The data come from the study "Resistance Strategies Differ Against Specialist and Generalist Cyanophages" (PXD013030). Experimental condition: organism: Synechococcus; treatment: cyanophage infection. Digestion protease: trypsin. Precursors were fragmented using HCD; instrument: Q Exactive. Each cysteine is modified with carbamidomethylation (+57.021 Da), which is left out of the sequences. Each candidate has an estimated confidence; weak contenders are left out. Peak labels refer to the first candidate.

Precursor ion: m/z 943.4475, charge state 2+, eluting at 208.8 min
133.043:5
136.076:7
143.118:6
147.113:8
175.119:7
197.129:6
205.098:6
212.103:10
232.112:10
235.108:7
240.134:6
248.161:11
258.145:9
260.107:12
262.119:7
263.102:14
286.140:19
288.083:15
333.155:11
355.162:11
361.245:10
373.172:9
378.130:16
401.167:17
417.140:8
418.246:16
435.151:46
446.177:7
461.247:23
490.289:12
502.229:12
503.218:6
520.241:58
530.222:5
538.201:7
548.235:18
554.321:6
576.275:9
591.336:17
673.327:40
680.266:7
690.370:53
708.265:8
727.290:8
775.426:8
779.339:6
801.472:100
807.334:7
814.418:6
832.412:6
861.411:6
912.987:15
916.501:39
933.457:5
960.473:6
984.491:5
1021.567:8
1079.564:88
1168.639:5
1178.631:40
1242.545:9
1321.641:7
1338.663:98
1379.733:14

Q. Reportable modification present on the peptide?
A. No, there is none to report.

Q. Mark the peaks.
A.
y1 +K: 147.113
y2 +T: 248.161
y3 +L: 361.245
y4 +E: 490.289
y5 +T: 591.336
y7 +PL: 801.472
y8 +D: 916.501
y9 +Y: 1079.564
y10 +V: 1178.631
y11 +C: 1338.663
b2 +FD: 263.102
b3 +D: 378.130
b4 +G: 435.151
b5 +I: 548.235
b6 +C: 708.265
b7 +V: 807.334
y11-NH3: 1321.641
b4-H2O: 417.140
b5-H2O: 530.222
a2: 235.108
a5: 520.241
a6: 680.266
a7: 779.339
internal CV-CO: 232.112
internal CV: 260.107
internal DGI: 286.140
internal DDG: 288.083
internal DDGI: 401.167
internal CVYD: 538.201
internal PLTEL: 554.321
imm C(cam): 133.043
imm Y: 136.076

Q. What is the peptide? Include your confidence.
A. FDDGICVYDPLTELTK
Assignment confidence: confident, 99%

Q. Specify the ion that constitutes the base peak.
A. m/z 801.472 is assigned as y7, that is, the last 7 residues (PLTELTK), charge 1+.

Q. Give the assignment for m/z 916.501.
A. The identity of the m/z 916.501 peak is y8: the last 8 residues (DPLTELTK), charge 1+.

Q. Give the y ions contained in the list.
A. y1, y2, y3, y4, y5, y7, y8, y9, y10 and y11.